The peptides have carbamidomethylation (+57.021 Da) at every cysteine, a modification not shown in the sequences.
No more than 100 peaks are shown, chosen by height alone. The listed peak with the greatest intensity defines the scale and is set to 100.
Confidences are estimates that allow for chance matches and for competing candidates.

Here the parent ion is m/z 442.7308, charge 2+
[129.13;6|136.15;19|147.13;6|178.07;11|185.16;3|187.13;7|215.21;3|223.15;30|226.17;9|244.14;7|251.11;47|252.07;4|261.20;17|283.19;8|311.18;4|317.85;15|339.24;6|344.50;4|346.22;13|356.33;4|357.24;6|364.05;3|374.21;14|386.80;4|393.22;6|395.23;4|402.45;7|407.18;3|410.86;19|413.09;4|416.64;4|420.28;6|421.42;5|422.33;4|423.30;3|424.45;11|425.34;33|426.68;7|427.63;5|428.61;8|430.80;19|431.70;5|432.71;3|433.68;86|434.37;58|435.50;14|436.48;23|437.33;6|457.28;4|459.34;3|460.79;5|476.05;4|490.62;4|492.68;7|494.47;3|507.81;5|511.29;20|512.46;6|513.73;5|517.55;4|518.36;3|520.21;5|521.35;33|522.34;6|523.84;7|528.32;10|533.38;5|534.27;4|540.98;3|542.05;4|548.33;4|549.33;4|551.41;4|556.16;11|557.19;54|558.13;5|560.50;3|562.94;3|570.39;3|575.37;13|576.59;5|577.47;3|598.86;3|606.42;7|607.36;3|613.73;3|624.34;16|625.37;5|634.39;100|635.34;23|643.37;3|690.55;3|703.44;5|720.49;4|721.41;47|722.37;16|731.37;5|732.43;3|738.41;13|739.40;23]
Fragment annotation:
- y1, 147.13
- y2, 261.20
- y3, 374.21
- y4, 521.35
- y5, 634.39
- y5^2, 317.85
- y6, 721.41
- b2, 251.11
- b4, 511.29
- b5, 624.34
- b6, 738.41
- y1-H2O, 129.13
- y2-NH3, 244.14
- y3-NH3, 357.24
- y6-H2O, 703.44
- b3-H2O, 346.22
- a2, 223.15
- p-H2O^2, 433.68
- b4 isotope, 512.46
- y4 isotope, 522.34
- b5 isotope, 625.37
- y5 isotope, 635.34
- y6 isotope, 722.37
Best hit: YSIM(+15.99)INK 0.50 / YSIM(+15.99)LNK 0.50
Leucine and isoleucine cannot be told apart here.
Measured neutral mass: 883.447 Da

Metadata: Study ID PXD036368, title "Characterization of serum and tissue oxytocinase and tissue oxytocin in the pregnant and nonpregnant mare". This one is from Equus caballus. The proteins had been digested by trypsin. The data come from Orbitrap Fusion. Fragments were measured at unit resolution, so match them within 0.5 m/z.